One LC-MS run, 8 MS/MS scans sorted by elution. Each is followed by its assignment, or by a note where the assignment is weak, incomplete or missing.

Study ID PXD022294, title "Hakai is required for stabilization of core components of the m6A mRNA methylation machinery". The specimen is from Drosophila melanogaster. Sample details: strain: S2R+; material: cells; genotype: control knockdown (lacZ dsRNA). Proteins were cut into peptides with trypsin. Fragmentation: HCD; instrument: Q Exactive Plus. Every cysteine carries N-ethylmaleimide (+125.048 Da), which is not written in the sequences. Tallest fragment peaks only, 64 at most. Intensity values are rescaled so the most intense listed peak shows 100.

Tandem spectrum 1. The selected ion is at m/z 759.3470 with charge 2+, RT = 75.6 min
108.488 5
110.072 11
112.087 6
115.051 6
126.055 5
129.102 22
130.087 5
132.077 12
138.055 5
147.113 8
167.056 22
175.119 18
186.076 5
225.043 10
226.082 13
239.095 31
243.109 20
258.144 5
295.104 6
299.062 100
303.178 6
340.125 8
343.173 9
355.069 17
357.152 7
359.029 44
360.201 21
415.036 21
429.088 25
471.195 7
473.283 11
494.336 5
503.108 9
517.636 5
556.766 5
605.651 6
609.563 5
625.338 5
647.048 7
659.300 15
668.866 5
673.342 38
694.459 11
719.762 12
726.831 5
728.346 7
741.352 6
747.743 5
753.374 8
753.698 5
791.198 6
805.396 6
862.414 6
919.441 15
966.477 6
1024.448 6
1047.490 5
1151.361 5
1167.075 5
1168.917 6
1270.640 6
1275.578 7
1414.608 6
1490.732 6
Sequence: NQNNQGGNW[Dioxidation]LGQR - highly likely, 90%
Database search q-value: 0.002
Neutral mass: 1516.679 Da
Labelled peaks: {"y3": 360.201, "b2": 243.109, "y1": 175.119, "y8": 919.441, "b2-17": 226.082, "y4": 473.283, "y3-17": 343.173, "b3-17": 340.125, "b4": 471.195, "y11": 1275.578, "b3": 357.152, "immonium R-17": 112.087, "y6": 805.396, "y2": 303.178, "y7": 862.414, "y9": 1047.490}

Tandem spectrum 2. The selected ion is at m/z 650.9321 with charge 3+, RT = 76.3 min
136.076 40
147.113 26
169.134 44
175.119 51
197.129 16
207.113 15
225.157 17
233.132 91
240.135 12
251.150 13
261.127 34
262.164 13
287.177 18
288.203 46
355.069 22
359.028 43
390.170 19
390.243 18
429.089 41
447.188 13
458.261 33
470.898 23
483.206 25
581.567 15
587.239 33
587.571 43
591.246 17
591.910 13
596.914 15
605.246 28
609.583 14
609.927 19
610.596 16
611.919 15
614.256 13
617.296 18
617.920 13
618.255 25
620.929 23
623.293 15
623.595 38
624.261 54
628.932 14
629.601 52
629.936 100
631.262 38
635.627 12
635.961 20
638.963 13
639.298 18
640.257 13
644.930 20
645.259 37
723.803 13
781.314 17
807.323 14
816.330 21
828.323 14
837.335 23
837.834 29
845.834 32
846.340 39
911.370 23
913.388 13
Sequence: M[Oxidation]IEDYEADRADRELR with an iron(III) ion in place of three protons (+52.911 Da) (unlocalised) - highly likely, 90%
Neutral mass: 1949.774 Da
Labelled peaks: {"precursor-64(3+) isotope": 629.936, "a2": 233.132, "precursor-64(3+)": 629.601, "y1": 175.119, "y2": 288.203, "immonium Y": 136.076, "y13(2+) isotope": 846.340, "precursor-17(3+)": 645.259, "b2": 261.127, "y7(2+)": 458.261, "y13(2+)": 845.834, "precursor-18(3+)": 644.930, "b3": 390.170, "y4(2+)": 287.177, "y12(2+)": 781.314, "b2-64": 197.129, "y11(2+)": 723.803}

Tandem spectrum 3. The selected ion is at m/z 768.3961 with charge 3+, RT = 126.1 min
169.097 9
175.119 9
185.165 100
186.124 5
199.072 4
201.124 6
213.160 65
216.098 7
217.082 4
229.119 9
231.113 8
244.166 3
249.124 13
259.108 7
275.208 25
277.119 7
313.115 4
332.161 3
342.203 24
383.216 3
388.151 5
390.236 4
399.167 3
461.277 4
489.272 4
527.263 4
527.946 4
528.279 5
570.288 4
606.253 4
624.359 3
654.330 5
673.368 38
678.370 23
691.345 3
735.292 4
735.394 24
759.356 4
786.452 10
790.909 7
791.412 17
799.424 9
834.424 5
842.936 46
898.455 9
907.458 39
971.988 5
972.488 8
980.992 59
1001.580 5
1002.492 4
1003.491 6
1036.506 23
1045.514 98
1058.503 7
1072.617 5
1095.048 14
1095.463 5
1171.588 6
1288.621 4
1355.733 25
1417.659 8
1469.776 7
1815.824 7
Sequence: IVEFESQNPGEASKLPWDKK at M+1 - almost certain, 99%
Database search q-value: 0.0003
Neutral mass: 2302.166 Da (M+1 peak)
Labelled peaks: {"a2": 185.165, "y18(2+)": 1045.514, "b2": 213.160, "y17(2+)": 980.992, "y15(2+)": 842.936, "y16(2+)": 907.458, "y5": 673.368, "y12": 1355.733, "y2": 275.208, "y13(2+)": 735.394, "b3": 342.203, "y18-18(2+)": 1036.506, "y12(2+)": 678.370, "y14-17(2+) isotope": 791.412, "y19(2+)": 1095.048, "int(EF-28)": 249.124, "y6": 786.452, "y16-18(2+)": 898.455, "int(VE)": 229.119, "y14(2+)": 799.424, "y17-17(2+)": 972.488, "y14-17(2+)": 790.909, "int(EF)": 277.119, "int(SQ)": 216.098, "y13": 1469.776, "int(EF-18)": 259.108, "int(VE-28)": 201.124, "y9": 1072.617, "y17(3+)": 654.330, "y17-18(2+)": 971.988, "y15-17(2+)": 834.424, "y8": 1001.580, "int(PGEASK)": 570.288, "int(ES-18)": 199.072, "b4": 489.272, "y3": 390.236, "int(PWDK)": 527.263, "a4": 461.277, "int(ES)": 217.082, "int(PWD)": 399.167}

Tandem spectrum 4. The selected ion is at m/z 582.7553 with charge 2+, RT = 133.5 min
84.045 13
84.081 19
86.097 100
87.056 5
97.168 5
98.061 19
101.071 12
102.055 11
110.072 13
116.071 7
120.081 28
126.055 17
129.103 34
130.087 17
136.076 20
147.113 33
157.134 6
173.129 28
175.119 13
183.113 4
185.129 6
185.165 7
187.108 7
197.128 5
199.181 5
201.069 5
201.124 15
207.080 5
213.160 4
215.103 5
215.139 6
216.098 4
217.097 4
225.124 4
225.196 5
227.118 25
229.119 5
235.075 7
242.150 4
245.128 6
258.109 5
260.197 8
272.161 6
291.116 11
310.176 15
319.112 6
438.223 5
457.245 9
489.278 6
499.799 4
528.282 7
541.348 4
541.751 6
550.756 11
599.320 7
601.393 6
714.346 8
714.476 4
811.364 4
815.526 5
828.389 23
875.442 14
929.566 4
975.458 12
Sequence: [Acetyl]-M[Oxidation]FNDAAFYK - highly likely, 90%
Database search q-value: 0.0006
Neutral mass: 1163.496 Da
Labelled peaks: {"y1-18": 129.103, "y1": 147.113, "immonium F": 120.081, "y7": 828.389, "immonium Y": 136.076, "immonium K-17": 84.081, "y1-17": 130.087, "y2": 310.176, "y8": 975.458, "precursor-64(2+)": 550.756, "y3": 457.245, "y6": 714.346, "y5": 599.320, "y4": 528.282, "b2-18": 319.112, "immonium N": 87.056, "int(DAA)": 258.109, "y7-17": 811.364}

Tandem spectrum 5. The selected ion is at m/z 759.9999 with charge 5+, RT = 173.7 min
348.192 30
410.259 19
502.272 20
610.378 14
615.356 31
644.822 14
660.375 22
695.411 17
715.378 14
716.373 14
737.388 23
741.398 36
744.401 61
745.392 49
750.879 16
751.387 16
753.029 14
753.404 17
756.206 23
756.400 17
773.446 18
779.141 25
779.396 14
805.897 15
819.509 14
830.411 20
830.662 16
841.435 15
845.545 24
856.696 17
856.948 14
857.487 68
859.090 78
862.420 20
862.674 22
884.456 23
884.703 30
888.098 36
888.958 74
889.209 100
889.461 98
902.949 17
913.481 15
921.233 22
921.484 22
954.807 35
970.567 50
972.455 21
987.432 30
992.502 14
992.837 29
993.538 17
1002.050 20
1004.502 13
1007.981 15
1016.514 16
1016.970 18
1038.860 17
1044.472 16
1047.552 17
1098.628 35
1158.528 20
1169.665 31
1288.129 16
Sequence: no peptide assigned
Neutral mass: 3794.963 Da

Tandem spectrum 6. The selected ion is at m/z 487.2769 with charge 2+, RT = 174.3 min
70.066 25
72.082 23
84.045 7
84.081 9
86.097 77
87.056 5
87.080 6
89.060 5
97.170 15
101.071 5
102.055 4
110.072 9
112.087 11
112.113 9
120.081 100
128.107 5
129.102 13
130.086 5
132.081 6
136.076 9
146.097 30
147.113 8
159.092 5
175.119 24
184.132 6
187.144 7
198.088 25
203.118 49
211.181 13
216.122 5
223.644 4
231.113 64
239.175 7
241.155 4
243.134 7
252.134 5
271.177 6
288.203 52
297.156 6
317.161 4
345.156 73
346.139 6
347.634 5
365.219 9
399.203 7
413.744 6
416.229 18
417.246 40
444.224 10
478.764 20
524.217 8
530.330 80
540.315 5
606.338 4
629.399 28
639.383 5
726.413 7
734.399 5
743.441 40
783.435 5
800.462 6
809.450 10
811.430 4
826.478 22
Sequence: [Delta:H(2)C(2)]-FGNVLELR - more likely than not, 80%
Neutral mass: 972.539 Da
Labelled peaks: {"immonium F": 120.081, "y4": 530.330, "immonium L/I": 86.097, "b3": 345.156, "b2": 231.113, "y2": 288.203, "a2": 203.118, "y3": 417.246, "y6": 743.441, "a1": 146.097, "y5": 629.399, "y1": 175.119, "immonium V": 72.082, "precursor-17(2+)": 478.764, "a4": 416.229, "immonium R-17": 112.087, "b4": 444.224, "y6-17": 726.413, "int(LE)": 243.134, "immonium E-18": 84.045, "y7": 800.462, "y2-17": 271.177, "immonium N": 87.056, "y7-17": 783.435, "immonium E": 102.055, "a3": 317.161}

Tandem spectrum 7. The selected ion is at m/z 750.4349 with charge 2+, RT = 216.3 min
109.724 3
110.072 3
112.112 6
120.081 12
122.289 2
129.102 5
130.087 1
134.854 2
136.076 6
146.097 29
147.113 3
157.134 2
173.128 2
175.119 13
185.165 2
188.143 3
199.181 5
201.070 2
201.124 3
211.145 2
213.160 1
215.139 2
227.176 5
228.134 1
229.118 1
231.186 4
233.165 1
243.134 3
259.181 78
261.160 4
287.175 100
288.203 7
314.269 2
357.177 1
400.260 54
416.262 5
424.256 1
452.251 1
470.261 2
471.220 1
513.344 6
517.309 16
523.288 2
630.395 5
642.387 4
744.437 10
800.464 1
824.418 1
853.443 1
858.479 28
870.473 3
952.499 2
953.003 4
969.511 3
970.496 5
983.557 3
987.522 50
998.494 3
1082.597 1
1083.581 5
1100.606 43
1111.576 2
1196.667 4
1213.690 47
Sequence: [Delta:H(2)C(2)]-IFLLENNITQLR - more likely than not, 75%
Neutral mass: 1498.855 Da
Labelled peaks: {"b2": 287.175, "a2": 259.181, "b3": 400.260, "y8": 987.522, "y10": 1213.690, "y9": 1100.606, "y7": 858.479, "y4": 517.309, "y1": 175.119, "immonium F": 120.081, "y6": 744.437, "y2": 288.203, "a1": 112.112, "b4": 513.344, "y3": 416.262, "y5": 630.395, "y9-17": 1083.581, "int(LL-28)": 199.181, "int(LL)": 227.176, "y8-17": 970.496, "y10-17": 1196.667, "b5": 642.387, "int(FL)": 261.160, "y8-18": 969.511, "b7": 870.473, "b8": 983.557, "int(LE)": 243.134, "int(IT)": 215.139, "int(LLEN)": 470.261, "int(FL-28)": 233.165, "y9-18": 1082.597, "int(NI)": 228.134, "int(LENN)": 471.220, "b7-17": 853.443, "int(LEN)": 357.177}

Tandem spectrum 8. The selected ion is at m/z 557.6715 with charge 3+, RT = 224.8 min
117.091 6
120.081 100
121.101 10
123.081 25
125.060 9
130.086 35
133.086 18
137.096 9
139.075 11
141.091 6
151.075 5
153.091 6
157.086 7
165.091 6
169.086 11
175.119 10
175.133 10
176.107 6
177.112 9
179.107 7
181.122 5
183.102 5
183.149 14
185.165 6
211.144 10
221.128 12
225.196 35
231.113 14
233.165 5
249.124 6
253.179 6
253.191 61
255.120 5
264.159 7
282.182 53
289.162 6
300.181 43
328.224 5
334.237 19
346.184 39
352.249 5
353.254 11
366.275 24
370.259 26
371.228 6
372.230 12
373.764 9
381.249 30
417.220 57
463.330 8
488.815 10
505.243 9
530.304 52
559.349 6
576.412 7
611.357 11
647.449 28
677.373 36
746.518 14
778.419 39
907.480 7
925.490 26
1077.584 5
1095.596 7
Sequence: [Delta:H(2)C(2)]-LLIPIAVFTFLAGNR - highly likely, 85%
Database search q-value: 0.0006
Neutral mass: 1669.993 Da
Labelled peaks: {"immonium F": 120.081, "b2": 253.191, "y4": 417.220, "int(PIA)": 282.182, "y5": 530.304, "y7": 778.419, "y3": 346.184, "y6": 677.373, "a2": 225.196, "int(PIAV)": 381.249, "b6": 647.449, "y8": 925.490, "b3": 366.275, "int(IP-28)": 183.149, "b7": 746.518, "int(FT-18)": 231.113, "int(FT-28)": 221.128, "int(IP)": 211.144, "y1": 175.119, "b4": 463.330, "y10": 1095.596, "b5": 576.412, "y8-18": 907.480, "y2": 289.162, "int(FT)": 249.124, "y10-18": 1077.584}